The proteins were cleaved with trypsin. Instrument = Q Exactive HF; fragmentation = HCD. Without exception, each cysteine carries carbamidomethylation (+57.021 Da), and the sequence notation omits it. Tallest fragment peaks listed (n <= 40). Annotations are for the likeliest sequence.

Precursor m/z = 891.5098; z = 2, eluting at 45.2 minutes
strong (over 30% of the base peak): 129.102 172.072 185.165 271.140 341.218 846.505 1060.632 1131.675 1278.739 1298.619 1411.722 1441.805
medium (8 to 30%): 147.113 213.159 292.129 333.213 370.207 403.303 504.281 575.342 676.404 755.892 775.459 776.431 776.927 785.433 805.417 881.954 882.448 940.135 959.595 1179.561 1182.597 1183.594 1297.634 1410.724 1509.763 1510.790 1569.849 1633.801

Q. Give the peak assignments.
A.
ion	m/z
y1 +K	147.113
y3 +KK	403.303
y5 +GD	575.342
y6 +T	676.404
y7 +V	775.459
y8 +A	846.505
y9 +I	959.595
y10 +T	1060.632
y11 +A	1131.675
y12 +F	1278.739
y13 +Y	1441.805
y14 +Q	1569.849
y14^2	785.433
b2 +VI	213.159
b3 +Q	341.218
b4 +Y	504.281
y1-H2O	129.102
y14-H2O^2	776.431
y14-NH3^2	776.927
b7-H2O	805.417
a2	185.165
internal-QY	292.129

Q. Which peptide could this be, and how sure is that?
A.
1. VIQYFATIAVTGDKKK	99%
Another precursor seems to contribute: NGVVLDSNDKYEISVK (2+), giving b2 172.072, b3 271.140, y3 333.213, b4 370.207, y10 1182.597, y11 1297.634, b15 1633.801